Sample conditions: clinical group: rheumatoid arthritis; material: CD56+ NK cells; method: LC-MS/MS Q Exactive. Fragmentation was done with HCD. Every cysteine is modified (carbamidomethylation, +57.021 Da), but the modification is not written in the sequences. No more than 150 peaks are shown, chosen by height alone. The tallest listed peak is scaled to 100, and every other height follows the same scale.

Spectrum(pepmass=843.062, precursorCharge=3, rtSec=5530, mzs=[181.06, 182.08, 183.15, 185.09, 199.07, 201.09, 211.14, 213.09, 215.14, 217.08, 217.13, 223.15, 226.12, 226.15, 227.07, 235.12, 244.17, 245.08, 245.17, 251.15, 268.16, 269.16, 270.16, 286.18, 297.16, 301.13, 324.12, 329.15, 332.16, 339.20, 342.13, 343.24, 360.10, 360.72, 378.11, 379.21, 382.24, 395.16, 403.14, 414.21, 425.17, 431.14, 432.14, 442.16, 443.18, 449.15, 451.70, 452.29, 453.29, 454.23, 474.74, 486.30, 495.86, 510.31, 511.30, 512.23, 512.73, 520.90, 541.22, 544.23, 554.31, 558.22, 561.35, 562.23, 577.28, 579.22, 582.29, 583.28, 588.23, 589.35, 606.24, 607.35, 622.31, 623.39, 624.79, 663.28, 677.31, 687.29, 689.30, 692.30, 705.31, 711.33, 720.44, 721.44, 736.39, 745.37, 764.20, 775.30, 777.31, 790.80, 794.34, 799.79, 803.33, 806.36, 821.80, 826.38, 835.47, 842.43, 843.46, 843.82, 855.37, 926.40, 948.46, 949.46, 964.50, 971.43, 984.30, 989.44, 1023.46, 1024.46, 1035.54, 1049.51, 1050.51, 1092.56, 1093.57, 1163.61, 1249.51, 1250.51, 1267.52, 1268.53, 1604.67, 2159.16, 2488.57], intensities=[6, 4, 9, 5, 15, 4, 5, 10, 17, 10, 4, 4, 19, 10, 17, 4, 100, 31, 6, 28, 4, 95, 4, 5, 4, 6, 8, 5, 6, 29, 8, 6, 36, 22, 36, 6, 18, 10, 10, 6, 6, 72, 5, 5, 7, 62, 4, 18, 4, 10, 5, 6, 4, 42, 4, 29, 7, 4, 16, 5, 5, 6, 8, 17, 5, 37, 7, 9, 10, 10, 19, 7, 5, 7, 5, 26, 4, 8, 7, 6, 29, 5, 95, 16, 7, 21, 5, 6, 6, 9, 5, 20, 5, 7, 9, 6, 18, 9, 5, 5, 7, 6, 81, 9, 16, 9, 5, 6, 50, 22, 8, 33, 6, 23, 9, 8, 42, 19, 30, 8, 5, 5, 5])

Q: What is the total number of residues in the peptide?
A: 23 amino acid residues.

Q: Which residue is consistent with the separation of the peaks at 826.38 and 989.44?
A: Measured gap 163.06 versus residue mass 163.06: a match to tyrosine (Y).

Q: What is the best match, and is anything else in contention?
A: EDPAYLHYYDPAGAEDPLGAIHL [99%]

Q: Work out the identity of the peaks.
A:
269.16 y2+ +HL
382.24 y3+ +I
510.31 y5+ +GA
623.39 y6+ +L
720.44 y7+ +P
360.72 y7++
835.47 y8+ +D
964.50 y9+ +E
1035.54 y10+ +A
1092.56 y11+ +G
1163.61 y12+ +A
245.08 b2+ +ED
342.13 b3+ +P
826.38 b7+
989.44 b8+ +Y
1267.52 b10+ +YD
251.15 y2-H2O+
227.07 b2-H2O+
324.12 b3-H2O+
395.16 b4-H2O+
558.22 b5-H2O+
971.43 b8-H2O+
1249.51 b10-H2O+
217.08 a2+
226.12 int. PAG
268.16 int. PLG
297.16 int. PAGA
329.15 int. AGAE
332.16 int. PAY
339.20 int. PLGA
379.21 int. GAIH
414.21 int. YLH
442.16 int. YYD
452.29 int. PLGAI
541.22 int. PAGAED
579.22 int. HYYD
589.35 int. PLGAIH
745.37 int. PAYLHY
270.16 y2+ isotope
453.29 int. PLGAI isotope
511.30 y5+ isotope
721.44 y7+ isotope
1250.51 b10-H2O+ isotope
1268.53 b10+ isotope

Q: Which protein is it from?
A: Pleckstrin (PLEK, P08567), residues 270 to 292.

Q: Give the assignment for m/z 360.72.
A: m/z 360.72, ion y7++, the last 7 residues (PLGAIHL), charge 2+.